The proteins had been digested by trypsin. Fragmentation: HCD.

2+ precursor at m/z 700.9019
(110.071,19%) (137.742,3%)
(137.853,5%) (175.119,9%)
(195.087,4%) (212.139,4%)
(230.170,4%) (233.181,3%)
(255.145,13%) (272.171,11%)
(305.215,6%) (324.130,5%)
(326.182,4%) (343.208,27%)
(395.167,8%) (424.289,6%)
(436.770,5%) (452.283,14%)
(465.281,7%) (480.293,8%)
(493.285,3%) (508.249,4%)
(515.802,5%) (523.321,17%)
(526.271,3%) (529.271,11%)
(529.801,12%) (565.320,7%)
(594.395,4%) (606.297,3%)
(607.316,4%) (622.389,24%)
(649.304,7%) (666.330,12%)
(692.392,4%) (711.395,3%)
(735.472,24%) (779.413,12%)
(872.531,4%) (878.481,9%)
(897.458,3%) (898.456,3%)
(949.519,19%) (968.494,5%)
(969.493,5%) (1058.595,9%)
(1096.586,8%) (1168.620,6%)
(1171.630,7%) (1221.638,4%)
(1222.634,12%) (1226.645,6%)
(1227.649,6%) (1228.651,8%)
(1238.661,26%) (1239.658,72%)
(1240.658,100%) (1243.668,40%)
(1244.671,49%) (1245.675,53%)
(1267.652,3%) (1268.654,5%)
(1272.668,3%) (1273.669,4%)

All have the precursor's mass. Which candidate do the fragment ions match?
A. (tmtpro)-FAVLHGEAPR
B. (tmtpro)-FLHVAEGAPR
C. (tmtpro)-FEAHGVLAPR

A
Series b and y, matched ions: 18 for A, 11 for B and 8 for C.

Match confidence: 0.99
Peak identities: immonium H 110.07 | y1 175.12 | y2-NH3 255.15 | y2 272.17 | whole tag 305.22 | internal HGE 324.13 | y3-NH3 326.18 | y3 343.21 | internal HGEA 395.17 | a1 424.29 | b5²⁺ 436.77 | b1 452.28 | b6²⁺ 465.28 | b2 523.32 | y5 529.27 | b7²⁺ 529.80 | b8²⁺ 565.32 | a3 594.40 | b3 622.39 | y6-NH3 649.30 | y6 666.33 | precursor-NH3²⁺ 692.39 | b4 735.47 | y7 779.41 | b5 872.53 | y8 878.48 | y9 949.52 | b7 1058.60